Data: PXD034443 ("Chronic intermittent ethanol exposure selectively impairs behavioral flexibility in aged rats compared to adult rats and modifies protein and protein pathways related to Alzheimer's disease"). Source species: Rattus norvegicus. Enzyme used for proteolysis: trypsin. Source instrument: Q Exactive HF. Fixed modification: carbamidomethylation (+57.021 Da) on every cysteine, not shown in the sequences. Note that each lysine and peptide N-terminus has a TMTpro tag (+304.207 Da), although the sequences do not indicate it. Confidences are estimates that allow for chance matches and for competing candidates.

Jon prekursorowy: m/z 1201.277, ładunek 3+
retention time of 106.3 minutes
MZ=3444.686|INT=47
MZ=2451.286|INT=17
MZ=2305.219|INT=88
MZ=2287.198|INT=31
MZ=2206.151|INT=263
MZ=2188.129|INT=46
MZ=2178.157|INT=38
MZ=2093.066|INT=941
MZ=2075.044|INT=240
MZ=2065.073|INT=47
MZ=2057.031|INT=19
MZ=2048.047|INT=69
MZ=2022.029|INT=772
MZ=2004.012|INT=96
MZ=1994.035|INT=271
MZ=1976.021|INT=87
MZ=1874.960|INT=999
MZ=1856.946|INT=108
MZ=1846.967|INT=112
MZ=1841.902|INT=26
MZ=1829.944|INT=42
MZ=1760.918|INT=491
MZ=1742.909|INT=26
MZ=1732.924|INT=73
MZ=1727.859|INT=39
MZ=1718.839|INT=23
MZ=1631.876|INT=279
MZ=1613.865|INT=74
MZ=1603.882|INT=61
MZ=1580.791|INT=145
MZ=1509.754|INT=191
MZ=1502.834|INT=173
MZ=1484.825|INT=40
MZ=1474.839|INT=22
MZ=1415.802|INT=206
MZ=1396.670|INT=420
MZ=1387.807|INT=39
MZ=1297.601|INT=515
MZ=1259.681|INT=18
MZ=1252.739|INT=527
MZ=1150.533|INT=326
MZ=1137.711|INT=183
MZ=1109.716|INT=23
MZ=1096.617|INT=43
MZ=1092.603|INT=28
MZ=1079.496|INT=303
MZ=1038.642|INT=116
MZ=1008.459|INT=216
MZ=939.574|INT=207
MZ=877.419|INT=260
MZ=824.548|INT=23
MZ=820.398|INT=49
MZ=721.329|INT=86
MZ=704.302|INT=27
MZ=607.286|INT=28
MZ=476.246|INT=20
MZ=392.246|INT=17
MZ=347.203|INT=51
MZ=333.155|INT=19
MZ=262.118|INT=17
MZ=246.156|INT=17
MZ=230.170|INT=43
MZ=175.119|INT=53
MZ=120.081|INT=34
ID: SKDVVDYSEENFAIVFAAMGVNMETAR
How sure: 0.99
Elemental formula: C146[13C]14H251N35[15N]4O50S2
Share of listed intensity explained: 96%
Cleavages seen: 26 of 26
Taxon: Rattus norvegicus
Precursor neutral mass: 3600.809 Da
Residues the ladder does not order: none
Fragment annotation:
- 120.08: imm. F
- 175.12: y1+
- 246.16: y2+
- 262.12: internal NF
- 333.16: internal NFA
- 347.20: y3+
- 392.25: b1+
- 476.25: y4+
- 607.29: y5+
- 704.30: y6-NH3+
- 721.33: y6+
- 820.40: y7+
- 824.55: b2+
- 877.42: y8+
- 939.57: b3+
- 1008.46: y9+
- 1038.64: b4+
- 1079.50: y10+
- 1109.72: a5+
- 1137.71: b5+
- 1150.53: y11+
- 1252.74: b6+
- 1297.60: y12+
- 1387.81: a7+
- 1396.67: y13+
- 1415.80: b7+
- 1474.84: a8+
- 1484.83: b8-H2O+
- 1502.83: b8+
- 1509.75: y14+
- 1580.79: y15+
- 1603.88: a9+
- 1613.87: b9-H2O+
- 1631.88: b9+
- 1727.86: y16+
- 1732.92: a10+
- 1742.91: b10-H2O+
- 1760.92: b10+
- 1841.90: y17+
- 1846.97: a11+
- 1856.95: b11-H2O+
- 1874.96: b11+
- 1994.04: a12+
- 2004.01: b12-H2O+
- 2022.03: b12+
- 2065.07: a13+
- 2075.04: b13-H2O+
- 2093.07: b13+
- 2178.16: a14+
- 2188.13: b14-H2O+
- 2206.15: b14+
- 2287.20: b15-H2O+
- 2305.22: b15+